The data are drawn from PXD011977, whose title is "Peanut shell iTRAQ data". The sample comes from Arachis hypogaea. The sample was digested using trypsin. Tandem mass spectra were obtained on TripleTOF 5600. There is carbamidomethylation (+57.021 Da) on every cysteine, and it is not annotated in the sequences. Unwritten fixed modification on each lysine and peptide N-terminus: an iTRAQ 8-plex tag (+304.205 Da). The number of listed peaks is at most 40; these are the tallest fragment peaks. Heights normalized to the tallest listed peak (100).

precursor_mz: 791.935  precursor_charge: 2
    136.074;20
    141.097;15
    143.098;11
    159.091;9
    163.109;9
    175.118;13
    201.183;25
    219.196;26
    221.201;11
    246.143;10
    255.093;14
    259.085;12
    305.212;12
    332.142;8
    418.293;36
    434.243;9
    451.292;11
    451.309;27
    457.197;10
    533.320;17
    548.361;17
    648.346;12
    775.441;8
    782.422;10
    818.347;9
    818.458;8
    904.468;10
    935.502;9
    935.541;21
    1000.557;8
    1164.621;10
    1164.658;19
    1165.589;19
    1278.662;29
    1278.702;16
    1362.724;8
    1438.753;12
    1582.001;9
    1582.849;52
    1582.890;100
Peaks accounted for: y1 = 175.118 | y9 = 935.541 | y11 = 1165.589 | b1 = 418.293 | b2 = 533.320 | b3 = 648.346 | b5 = 818.458 | Imm-Y = 136.074 | tag ion = 305.212
Match: LDDVAAGVYSLR (strong)
Modified residues: only the fixed ones | Calculated monoisotopic mass: 1581.8669 Da | Share of listed intensity explained: 23% | Bond coverage: 5 of 11 | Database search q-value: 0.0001 | Order not fixed by the main ion series: V4-A5, A6-L11